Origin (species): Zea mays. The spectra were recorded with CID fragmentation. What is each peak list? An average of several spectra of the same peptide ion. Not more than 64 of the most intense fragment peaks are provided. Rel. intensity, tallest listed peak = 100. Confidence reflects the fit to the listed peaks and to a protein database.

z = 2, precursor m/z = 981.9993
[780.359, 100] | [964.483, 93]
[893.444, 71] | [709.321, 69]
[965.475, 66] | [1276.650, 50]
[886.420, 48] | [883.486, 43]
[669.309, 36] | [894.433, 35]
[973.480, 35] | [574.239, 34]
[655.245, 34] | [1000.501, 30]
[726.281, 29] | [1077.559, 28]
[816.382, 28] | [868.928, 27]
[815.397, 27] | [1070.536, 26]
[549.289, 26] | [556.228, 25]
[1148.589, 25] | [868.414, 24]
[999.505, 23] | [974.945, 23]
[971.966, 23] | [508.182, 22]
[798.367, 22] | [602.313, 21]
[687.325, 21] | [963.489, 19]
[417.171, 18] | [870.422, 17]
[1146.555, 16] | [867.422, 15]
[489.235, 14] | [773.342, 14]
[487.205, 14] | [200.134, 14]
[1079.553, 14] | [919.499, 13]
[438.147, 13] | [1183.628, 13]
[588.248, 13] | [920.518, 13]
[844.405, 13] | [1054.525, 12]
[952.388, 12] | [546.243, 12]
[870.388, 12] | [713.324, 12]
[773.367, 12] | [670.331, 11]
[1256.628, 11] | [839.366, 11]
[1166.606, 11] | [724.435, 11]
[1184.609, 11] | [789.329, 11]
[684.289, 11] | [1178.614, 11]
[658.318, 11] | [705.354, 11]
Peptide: NISDGSIQALALAC[Carbamidomethyl]SSSLR (confidence 99%)
Molecular formula: C80H139N25O30S
Theoretical neutral mass: 1961.9840 Da
Intensity explained: 63%
Order not shown by the fragments: N1-I2, S3-G5, S15-R19
Marked peaks:
mz,ion
780.36,y7+
964.48,y9+
893.44,y8+
709.32,y6+
965.48,y9+ isotope
1276.65,y12+
886.42,b9+
669.31,b7-H2O+
894.43,y8+ isotope
973.48,precursor-NH3++
574.24,b6+
1077.56,y10+
816.38,y16-NH3++
868.93,y17++ isotope
815.40,b8+
1070.54,b11+
549.29,y5+
556.23,b6-H2O+
1148.59,y11+
868.41,y17++
999.51,b10+
798.37,b8-NH3+
687.33,b7+
487.21,b5+
200.13,a2+
1183.63,b12+
546.24,a6+
1166.61,b12-NH3+